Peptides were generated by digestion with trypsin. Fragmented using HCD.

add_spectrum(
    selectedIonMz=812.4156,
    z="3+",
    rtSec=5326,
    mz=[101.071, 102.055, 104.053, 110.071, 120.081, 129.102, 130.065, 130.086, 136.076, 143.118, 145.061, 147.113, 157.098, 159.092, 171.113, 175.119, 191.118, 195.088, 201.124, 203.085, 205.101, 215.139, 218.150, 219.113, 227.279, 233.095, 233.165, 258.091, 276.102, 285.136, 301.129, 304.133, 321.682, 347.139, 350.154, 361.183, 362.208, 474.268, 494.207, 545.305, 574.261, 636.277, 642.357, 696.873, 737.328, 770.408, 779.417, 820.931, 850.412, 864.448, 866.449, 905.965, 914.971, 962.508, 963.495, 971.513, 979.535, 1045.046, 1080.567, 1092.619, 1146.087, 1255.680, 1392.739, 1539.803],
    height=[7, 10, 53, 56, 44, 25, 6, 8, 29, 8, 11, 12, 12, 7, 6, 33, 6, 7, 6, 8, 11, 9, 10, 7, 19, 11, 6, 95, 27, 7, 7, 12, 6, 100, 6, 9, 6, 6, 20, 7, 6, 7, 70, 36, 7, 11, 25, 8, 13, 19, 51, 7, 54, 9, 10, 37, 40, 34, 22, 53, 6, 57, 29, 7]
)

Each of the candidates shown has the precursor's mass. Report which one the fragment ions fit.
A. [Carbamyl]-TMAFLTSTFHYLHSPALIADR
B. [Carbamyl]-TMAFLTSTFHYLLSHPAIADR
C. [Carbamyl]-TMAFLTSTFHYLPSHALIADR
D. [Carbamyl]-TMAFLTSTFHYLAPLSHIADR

Answer: B

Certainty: good, 90%
Annotation: imm. M at 104.053, imm. H at 110.071, imm. F at 120.081, imm. Y at 136.076, b1 at 145.061, y1 at 175.119, int(AF-CO) at 191.118, int(LS) at 201.124, int(MA) at 203.085, int(LT) at 215.139, int(AF) at 219.113, b2-H2O at 258.091, b2 at 276.102, int(FH) at 285.136, int(HY) at 301.129, y6^2 at 321.682, b3 at 347.139, int(MAF) at 350.154, y3 at 361.183, int(FLT) at 362.208, y4 at 474.268, b4 at 494.207, y5 at 545.305, y6 at 642.357, y12^2 at 696.873, y13^2 at 770.408, y7 at 779.417, y14^2 at 820.931, y15^2 at 864.448, y8 at 866.449, y16-H2O^2 at 905.965, y16^2 at 914.971, y9-NH3 at 962.508, y17^2 at 971.513, y9 at 979.535, y18^2 at 1045.046, y19^2 at 1080.567, y10 at 1092.619, y20^2 at 1146.087, y11 at 1255.680, y12 at 1392.739, y13 at 1539.803